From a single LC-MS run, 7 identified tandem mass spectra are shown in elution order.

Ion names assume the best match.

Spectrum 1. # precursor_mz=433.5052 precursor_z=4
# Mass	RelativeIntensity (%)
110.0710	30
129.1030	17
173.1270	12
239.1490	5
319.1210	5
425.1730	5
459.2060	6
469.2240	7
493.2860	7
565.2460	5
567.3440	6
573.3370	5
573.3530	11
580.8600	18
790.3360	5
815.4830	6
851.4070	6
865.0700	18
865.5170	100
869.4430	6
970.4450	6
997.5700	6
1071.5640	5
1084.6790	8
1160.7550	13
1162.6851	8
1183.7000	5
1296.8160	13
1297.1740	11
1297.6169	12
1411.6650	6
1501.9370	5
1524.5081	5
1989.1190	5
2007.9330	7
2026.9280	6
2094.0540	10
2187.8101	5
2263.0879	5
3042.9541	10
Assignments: y5 (573.3530), y7 (815.4830), y9++ (493.2860), y10 (1084.6790), imm. H (110.0710)
Shortlist:
1. GPKLNHVAVELGKNVR: 85%
Error: -2.0 ppm | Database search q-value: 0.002 | Species: Homo sapiens | Neutral mass: 1729.992 Da

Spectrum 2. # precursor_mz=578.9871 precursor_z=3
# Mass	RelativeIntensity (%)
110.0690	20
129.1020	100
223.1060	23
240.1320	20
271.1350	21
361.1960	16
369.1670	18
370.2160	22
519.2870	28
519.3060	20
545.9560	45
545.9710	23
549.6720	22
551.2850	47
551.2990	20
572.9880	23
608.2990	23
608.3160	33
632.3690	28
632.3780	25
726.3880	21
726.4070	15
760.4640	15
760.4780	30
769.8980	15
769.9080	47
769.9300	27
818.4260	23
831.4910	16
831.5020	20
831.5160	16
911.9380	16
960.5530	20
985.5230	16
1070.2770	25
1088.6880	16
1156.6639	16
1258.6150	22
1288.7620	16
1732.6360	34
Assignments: y5 (519.2870), y6 (632.3690), y7 (760.4640), y8 (831.5020), y9 (960.5530), y13++ (726.3880), y14++ (769.9080), y15++ (818.4260), y15+++ (545.9560)
Shortlist:
1. VPSYAEKEAKISRSLG: 99%
Error: +4.8 ppm | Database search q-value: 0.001 | Species: Homo sapiens | Neutral mass: 1733.939 Da

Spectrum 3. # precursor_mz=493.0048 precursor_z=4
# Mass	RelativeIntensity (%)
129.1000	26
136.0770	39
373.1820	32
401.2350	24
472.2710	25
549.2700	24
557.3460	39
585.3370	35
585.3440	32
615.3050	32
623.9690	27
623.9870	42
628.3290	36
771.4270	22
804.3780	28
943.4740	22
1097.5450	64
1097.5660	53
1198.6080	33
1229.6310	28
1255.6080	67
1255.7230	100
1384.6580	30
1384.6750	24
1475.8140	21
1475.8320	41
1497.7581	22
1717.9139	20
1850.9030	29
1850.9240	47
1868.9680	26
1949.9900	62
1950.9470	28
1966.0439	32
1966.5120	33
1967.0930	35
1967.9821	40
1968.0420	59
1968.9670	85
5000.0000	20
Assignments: y9 (1097.5450), y9++ (549.2700), y10 (1198.6080), y11 (1255.6080), y11++ (628.3290), y12 (1384.6580), y13 (1497.7581), y16+++ (623.9870), b5 (585.3370), b7 (771.4270), y7-NH3 (804.3780), a5 (557.3460), internal-TRD (373.1820), imm. Y (136.0770)
Shortlist:
1. VTRDLEGTYLCRARSTQ: 90%
Error: +2.7 ppm | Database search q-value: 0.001 | Species: Homo sapiens | Neutral mass: 1967.990 Da

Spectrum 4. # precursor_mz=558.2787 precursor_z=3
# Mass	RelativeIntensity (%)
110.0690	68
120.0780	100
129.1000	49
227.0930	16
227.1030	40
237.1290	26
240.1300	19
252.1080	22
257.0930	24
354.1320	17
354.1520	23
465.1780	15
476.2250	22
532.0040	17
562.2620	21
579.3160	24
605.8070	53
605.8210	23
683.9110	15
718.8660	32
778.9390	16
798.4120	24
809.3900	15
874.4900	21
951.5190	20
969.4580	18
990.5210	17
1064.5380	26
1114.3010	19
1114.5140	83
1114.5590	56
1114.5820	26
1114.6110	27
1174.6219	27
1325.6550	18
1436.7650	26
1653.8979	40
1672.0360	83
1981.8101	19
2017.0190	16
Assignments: y2 (237.1290), y10 (1114.5590), b2 (252.1080), b9 (969.4580), b11++ (605.8070), b13++ (718.8660), b9-H2O++ (476.2250), b10-H2O (1064.5380), imm. H (110.0690), imm. F (120.0780)
Shortlist:
1. HNHGIHATTIQPEFA: 90%
Error: +1.5 ppm | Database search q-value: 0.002 | Species: Homo sapiens | Neutral mass: 1671.814 Da

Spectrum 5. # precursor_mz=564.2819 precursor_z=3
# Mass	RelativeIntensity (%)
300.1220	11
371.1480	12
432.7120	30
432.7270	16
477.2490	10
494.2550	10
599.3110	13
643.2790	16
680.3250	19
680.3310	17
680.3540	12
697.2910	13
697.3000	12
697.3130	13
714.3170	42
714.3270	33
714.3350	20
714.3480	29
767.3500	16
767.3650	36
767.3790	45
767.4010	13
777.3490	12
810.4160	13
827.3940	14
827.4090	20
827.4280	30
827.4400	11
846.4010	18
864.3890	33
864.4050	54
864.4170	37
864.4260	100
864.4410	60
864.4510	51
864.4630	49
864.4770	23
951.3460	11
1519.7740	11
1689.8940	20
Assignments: y6 (680.3310), y7 (767.3650), y8 (864.4170), y8++ (432.7120), b6 (643.2790), b7 (714.3270), b8 (827.4090), y4-NH3 (477.2490), y8-H2O (846.4010), b7-NH3 (697.3000), internal-PSD (300.1220), internal-PSDA (371.1480)
Shortlist:
1. DPKMNGALPSDAVGYR: 90%
Error: +5.6 ppm | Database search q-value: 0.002 | Species: Homo sapiens | Neutral mass: 1689.824 Da

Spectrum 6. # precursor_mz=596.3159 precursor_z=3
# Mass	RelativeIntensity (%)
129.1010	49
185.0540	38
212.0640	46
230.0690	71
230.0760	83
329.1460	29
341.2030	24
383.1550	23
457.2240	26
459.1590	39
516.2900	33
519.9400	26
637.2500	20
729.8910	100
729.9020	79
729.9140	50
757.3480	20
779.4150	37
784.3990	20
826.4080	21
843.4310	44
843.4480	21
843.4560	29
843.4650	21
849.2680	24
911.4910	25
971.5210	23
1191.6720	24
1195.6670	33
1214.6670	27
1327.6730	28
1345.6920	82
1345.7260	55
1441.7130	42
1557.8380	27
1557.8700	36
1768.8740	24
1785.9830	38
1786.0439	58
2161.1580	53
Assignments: y5 (516.2900), y8 (843.4480), y9 (971.5210), y12 (1214.6670), y13 (1345.6920), y14++ (729.8910), y15 (1557.8380), y15++ (779.4150), b2 (230.0760), b3 (329.1460), y8-NH3 (826.4080), y13-H2O (1327.6730), y14-NH3 (1441.7130), b2-H2O (212.0640)
Shortlist:
1. DNVLMSGVKNNVGRGIN: 90%
Error: +5.8 ppm | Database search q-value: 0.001 | Species: Homo sapiens | Neutral mass: 1785.926 Da

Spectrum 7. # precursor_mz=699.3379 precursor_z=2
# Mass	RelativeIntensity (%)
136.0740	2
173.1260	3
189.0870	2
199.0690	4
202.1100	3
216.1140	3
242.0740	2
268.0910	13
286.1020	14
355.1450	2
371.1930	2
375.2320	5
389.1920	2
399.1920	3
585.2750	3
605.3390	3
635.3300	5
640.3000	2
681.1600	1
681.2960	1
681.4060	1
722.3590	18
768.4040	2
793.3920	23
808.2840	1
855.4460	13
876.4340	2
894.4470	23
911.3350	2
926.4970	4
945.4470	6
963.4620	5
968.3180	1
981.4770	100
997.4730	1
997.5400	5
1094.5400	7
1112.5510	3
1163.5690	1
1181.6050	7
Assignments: y9 (894.4470), y10 (981.4770), y12 (1181.6050), b8 (876.4340), b9 (963.4620), b4-H2O (399.1920), b9-H2O (945.4470), a2 (189.0870)
Shortlist:
1. DTLSSSERSKGSGS: 85%
Error: +13.0 ppm | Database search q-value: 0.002 | Species: Homo sapiens | Neutral mass: 1396.661 Da

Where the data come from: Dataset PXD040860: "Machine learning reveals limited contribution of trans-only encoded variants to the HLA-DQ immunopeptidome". Origin (species): Homo sapiens. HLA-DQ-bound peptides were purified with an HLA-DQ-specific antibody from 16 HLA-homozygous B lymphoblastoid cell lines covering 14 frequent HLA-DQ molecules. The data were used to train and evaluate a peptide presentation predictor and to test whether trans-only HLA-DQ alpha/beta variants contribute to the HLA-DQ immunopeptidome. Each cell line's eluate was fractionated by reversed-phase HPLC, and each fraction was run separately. Recorded for this sample: run type: fraction series; strain: IHW09013; material: HLA-homozygous B lymphoblastoid cells; medium: RPMI with 15% fetal bovine serum and sodium pyruvate; extract: HLA-DQ-bound peptides (SPVL3 antibody affinity eluate); fraction: RP-HPLC fraction 19. The peptides were not produced by a protease digestion step. Measurements were performed with TripleTOF 5600 as the instrument.